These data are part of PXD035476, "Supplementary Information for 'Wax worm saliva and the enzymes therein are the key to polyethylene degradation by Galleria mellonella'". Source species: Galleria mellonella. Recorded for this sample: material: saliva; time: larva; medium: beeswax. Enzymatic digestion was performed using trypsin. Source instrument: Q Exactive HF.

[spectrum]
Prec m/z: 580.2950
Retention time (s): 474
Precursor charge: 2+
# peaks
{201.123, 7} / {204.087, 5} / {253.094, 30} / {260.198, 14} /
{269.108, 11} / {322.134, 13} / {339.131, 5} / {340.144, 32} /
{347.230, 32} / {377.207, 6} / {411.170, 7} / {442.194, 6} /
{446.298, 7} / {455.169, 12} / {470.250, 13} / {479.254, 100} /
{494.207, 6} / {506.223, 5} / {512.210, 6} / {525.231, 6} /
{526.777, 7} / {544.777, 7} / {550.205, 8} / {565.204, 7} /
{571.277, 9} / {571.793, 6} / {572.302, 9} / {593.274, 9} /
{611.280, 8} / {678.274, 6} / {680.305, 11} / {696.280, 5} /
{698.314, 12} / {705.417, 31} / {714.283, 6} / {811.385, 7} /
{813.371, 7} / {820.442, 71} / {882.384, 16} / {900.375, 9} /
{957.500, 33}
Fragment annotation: internal-TV at 201.123, internal-HD at 253.094, y2 at 260.198, internal-MH at 269.108, b3-18 at 322.134, b3 at 340.144, y3 at 347.230, y4 at 446.298, b4 at 455.169, y9-18^2+ at 470.250, y9^2+ at 479.254, y10^2+ at 544.777, b7-18 at 696.280, y7 at 705.417, b7 at 714.283, b8 at 813.371, y8 at 820.442, b9-18 at 882.384, b9 at 900.375, y9 at 957.500
Assignment: AMHDGTTVSLK (0.99)
Modifications: none; Chemical formula: C48H82N14O17S; Precursor mass error: +4.4 ppm; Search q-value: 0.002; Source protein: Basic juvenile hormone-suppressible protein 1 (LOC113509921, A0A6J1WF64); Position in protein: 358-368; Residues the ladder does not order: G5-T7, L10-K11